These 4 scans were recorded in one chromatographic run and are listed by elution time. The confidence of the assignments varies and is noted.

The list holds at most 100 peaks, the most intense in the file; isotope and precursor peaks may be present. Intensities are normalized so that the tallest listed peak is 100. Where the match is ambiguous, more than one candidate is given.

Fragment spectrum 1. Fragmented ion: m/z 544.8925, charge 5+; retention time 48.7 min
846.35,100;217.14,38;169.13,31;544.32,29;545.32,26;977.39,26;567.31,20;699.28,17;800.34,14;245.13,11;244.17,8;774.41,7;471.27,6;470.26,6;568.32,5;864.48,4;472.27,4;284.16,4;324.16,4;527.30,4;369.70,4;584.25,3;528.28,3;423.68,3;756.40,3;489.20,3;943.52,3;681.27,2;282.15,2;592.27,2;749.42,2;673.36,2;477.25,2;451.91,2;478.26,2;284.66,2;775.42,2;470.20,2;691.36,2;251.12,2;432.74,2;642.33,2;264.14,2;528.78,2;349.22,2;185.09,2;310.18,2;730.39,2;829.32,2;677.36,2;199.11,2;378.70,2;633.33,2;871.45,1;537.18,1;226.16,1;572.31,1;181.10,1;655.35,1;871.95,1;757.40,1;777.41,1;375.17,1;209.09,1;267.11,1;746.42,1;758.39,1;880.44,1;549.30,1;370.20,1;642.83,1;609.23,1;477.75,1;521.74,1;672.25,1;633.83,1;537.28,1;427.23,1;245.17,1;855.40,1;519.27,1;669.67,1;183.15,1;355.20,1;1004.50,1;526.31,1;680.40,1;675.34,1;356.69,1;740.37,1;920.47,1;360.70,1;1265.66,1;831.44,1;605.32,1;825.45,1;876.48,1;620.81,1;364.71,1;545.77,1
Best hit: no reliable match
Precursor neutral mass: 2719.426 Da

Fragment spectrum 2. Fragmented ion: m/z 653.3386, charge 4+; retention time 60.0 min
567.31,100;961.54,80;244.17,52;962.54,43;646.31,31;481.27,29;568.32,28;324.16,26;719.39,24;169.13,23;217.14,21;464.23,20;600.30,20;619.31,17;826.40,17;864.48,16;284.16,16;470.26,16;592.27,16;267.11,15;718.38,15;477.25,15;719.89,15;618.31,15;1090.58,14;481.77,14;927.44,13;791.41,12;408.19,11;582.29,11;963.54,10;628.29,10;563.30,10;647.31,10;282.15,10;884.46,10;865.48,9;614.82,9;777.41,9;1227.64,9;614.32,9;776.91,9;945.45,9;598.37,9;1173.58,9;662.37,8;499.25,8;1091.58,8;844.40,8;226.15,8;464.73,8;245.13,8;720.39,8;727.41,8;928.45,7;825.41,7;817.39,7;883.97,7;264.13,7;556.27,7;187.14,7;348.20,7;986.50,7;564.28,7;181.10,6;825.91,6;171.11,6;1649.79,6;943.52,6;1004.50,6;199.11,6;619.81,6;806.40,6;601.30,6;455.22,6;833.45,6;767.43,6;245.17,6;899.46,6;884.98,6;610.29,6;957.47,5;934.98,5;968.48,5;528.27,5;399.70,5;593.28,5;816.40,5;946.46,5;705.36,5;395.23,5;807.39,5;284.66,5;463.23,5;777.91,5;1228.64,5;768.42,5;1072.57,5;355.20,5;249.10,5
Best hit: KADTTT(+27.99)PTTIDPIHEPPSLPPEPK, moderate, 65%; alternatively KADTTTPT(+27.99)TIDPIHEPPSLPPEPK, very low, 15%
Localization is not certain.
Precursor neutral mass: 2609.325 Da
Peak identities (best match):
- PT-CO internal, 171.11
- PT-H2O internal, 181.10
- PT internal, 199.11
- y2-H2O, 226.15
- y2, 244.17
- y2+i, 245.17
- HE-H2O internal, 249.10
- PPS-H2O internal, 264.13
- HE internal, 267.11
- PPS internal, 282.15
- y5^2, 284.16
- y5^2+i, 284.66
- EPP internal, 324.16
- PIH internal, 348.20
- y3-H2O, 355.20
- PPSL internal, 395.23
- DPIH internal, 463.23
- b9-H2O^2, 464.23
- b9-H2O^2+i, 464.73
- y4, 470.26
- PIHE internal, 477.25
- y9^2, 481.27
- y9^2+i, 481.77
- b5-H2O, 499.25
- PTTID internal, 528.27
- y5, 567.31
- y5+i, 568.32
- y11^2, 614.32
- y11^2+i, 614.82
- a6, 618.31
- b6-H2O, 628.29
- b6, 646.31
- b6+i, 647.31
- y13^2, 719.39
- y13^2+i, 719.89
- y13^2+2i, 720.39
- y7, 767.43
- y14^2, 776.91
- y14^2+i, 777.41
- y14^2+2i, 777.91
- b15-H2O^2, 816.40
- b15^2, 825.41
- b15^2+i, 825.91
- b8-H2O, 826.40
- y15^2, 833.45
- b8, 844.40
- y8, 864.48
- y8+i, 865.48
- y16^2, 883.97
- y16^2+i, 884.46
- b9-H2O, 927.44
- b9-H2O+i, 928.45
- y9-H2O, 943.52
- b9, 945.45
- b9+i, 946.46
- y9, 961.54
- y9+i, 962.54
- y9+2i, 963.54
- y10-H2O, 1072.57
- y10, 1090.58
- y10+i, 1091.58
- b11, 1173.58
- y11, 1227.64
- y11+i, 1228.64
- b15, 1649.79

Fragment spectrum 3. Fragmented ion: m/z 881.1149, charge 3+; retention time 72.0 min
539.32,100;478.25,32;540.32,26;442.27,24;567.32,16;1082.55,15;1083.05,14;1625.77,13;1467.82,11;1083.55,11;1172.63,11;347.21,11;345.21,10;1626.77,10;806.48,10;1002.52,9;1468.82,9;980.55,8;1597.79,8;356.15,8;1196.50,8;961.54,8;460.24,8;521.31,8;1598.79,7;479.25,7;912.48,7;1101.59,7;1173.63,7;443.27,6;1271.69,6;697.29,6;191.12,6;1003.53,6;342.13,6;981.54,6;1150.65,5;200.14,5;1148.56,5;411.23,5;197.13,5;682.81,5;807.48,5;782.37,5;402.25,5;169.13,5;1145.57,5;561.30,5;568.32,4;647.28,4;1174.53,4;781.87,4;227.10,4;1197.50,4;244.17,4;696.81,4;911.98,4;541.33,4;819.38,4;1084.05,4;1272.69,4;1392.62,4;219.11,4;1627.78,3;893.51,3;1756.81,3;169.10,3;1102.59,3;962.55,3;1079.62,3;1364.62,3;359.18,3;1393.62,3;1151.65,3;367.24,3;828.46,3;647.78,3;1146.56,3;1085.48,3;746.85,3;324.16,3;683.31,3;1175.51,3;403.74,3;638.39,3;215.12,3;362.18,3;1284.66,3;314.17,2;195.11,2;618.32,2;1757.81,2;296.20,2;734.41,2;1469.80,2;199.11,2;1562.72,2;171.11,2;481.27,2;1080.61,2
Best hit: FAKMPDEPEEPVVAVSSPAVPPPTK + a sodium ion in place of a proton (+21.982 Da) (site open), high, 90%
Precursor neutral mass: 2640.323 Da
Peak identities:
- PA internal, 169.10
- PV-CO internal, 169.13
- VA internal, 171.11
- a2, 191.12
- PP internal, 195.11
- PV internal, 197.13
- PT internal, 199.11
- AK internal, 200.14
- b2, 219.11
- EP internal, 227.10
- PVV internal, 296.20
- PDE internal, 342.13
- y3, 345.21
- b3, 347.21
- EPE internal, 356.15
- PVVA internal, 367.24
- y8^2, 403.74
- y4, 442.27
- y4+i, 443.27
- b4-H2O, 460.24
- b4, 478.25
- b4+i, 479.25
- y5-H2O, 521.31
- y5, 539.32
- y5+i, 540.32
- y5+2i, 541.33
- y12-NH3^2, 567.32
- y6, 638.39
- b11^2, 647.28
- b11^2+i, 647.78
- b12^2, 696.81
- b14^2, 781.87
- b14^2+i, 782.37
- y8, 806.48
- y8+i, 807.48
- b7, 819.38
- y9, 893.51
- y18^2, 911.98
- y18^2+i, 912.48
- y10, 980.55
- y10+i, 981.54
- y11, 1079.62
- y11+i, 1080.61
- y21^2, 1082.55
- y21^2+i, 1083.05
- y21^2+2i, 1083.55
- y21^2+3i, 1084.05
- y12, 1150.65
- y12+i, 1151.65
- b10, 1196.50
- b10+i, 1197.50
- a12, 1364.62
- b12, 1392.62
- b12+i, 1393.62
- b14, 1562.72

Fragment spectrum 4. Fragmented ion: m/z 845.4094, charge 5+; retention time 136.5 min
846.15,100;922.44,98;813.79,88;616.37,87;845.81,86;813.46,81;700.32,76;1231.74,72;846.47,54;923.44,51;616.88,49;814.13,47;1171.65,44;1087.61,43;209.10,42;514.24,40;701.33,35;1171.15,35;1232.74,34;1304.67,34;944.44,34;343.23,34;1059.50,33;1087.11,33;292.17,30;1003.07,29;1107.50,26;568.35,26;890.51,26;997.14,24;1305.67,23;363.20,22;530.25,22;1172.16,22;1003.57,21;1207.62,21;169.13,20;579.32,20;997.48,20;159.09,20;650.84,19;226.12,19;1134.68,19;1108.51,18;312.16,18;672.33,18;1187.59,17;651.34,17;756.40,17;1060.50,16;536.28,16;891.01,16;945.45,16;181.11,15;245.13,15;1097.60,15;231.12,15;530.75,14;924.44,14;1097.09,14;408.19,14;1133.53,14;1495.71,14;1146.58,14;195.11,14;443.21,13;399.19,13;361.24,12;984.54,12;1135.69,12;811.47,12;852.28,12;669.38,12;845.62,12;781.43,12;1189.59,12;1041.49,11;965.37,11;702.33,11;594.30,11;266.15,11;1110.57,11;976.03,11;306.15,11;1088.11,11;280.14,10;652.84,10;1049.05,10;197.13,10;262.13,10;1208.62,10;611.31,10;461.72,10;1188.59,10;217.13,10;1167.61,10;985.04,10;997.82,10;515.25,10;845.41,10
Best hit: HAAYAWPFYKPVDVEALGLHDYC(+47.98)DIIKHPMDMSTIK, high, 85%
Chemical formula: C193H284N46O55S3; Error: +2.5 ppm; Precursor neutral mass: 4222.011 Da
Peak identities:
- Imm-W, 159.09
- a2, 181.11
- b2, 209.10
- b3-H2O, 262.13
- b3, 280.14
- AAY internal, 306.15
- PVD internal, 312.16
- y3-H2O, 343.23
- b7^2, 399.19
- PFY internal, 408.19
- b4, 443.21
- y8^2, 461.72
- b5, 514.24
- b5+i, 515.25
- y9^2, 530.25
- y9^2+i, 530.75
- PFYK internal, 536.28
- y5, 579.32
- y10^2, 594.30
- PVDVEA internal, 611.31
- y11^2, 650.84
- y11^2+i, 651.34
- a6, 672.33
- b6, 700.32
- b6+i, 701.33
- b6+2i, 702.33
- y8, 922.44
- y8+i, 923.44
- y8+2i, 924.44
- b8, 944.44
- b8+i, 945.45
- y9-H2O, 1041.49
- y9, 1059.50
- y9+i, 1060.50
- b9, 1107.50
- b9+i, 1108.51
- y10, 1187.59
- y10+i, 1188.59

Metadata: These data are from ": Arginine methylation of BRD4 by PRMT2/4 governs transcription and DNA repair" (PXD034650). Sample: Homo sapiens. Experimental condition: strain: HEK293T; material: Myc-BRD4 immunoprecipitate gel band; genotype: overexpression of Myc-BRD4. The digest was prepared with trypsin. Setup: Orbitrap Fusion Lumos, HCD.